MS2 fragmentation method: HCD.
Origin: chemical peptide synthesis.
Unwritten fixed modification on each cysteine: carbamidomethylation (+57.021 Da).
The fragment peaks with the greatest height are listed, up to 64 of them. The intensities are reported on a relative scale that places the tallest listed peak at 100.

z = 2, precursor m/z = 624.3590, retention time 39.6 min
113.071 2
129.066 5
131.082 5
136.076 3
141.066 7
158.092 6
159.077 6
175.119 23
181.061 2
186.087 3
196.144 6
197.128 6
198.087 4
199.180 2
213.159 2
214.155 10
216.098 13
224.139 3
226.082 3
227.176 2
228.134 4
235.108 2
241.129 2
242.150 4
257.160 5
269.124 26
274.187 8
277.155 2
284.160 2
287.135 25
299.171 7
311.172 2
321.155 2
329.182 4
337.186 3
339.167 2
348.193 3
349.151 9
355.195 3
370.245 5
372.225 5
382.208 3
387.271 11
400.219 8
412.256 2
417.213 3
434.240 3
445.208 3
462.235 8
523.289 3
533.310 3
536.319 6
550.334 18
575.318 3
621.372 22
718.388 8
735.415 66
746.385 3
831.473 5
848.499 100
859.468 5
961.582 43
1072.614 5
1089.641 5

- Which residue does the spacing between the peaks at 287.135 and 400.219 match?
  Between the peaks lies a gap of 113.084, matching leucine or isoleucine (L/I), for which the residue mass is 113.084.

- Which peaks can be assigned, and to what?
  y1 +R 175.119
y2 +V 274.187
y3 +L 387.271
y4 +Y 550.334
y5 +A 621.372
y6 +N 735.415
y7 +L 848.499
y8 +I 961.582
y9 +Q 1089.641
b2 +AS 159.077
b3 +Q 287.135
b4 +I 400.219
y1-NH3 158.092
y2-NH3 257.160
y3-NH3 370.245
y4-NH3 533.310
y6-NH3 718.388
y7-NH3 831.473
y9-NH3 1072.614
b2-H2O 141.066
b3-H2O 269.124
b4-H2O 382.208
a2 131.082
a4 372.225
int. NA 186.087
int. SQ-H2O 198.087
int. IL-CO 199.180
int. LV 213.159
int. QI-CO 214.155
int. SQ 216.098
int. IL 227.176
int. LN 228.134
int. AY 235.108
int. QI 242.150
int. YL 277.155
int. LNA 299.171
int. SQI-H2O 311.172
int. SQI 329.182
int. AYL 348.193
int. NAY 349.151
int. ILNA 412.256
int. LNAY 462.235
imm. Y 136.076

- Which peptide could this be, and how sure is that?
  ASQILNAYLVR, very strong, 99%

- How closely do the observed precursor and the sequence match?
  Theoretical m/z 624.3590; mass error +0.1 ppm.

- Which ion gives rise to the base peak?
  m/z 848.499: y7, the last 7 residues (LNAYLVR), charge 1+.

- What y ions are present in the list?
  y1, y2, y3, y4, y5, y6, y7, y8 and y9.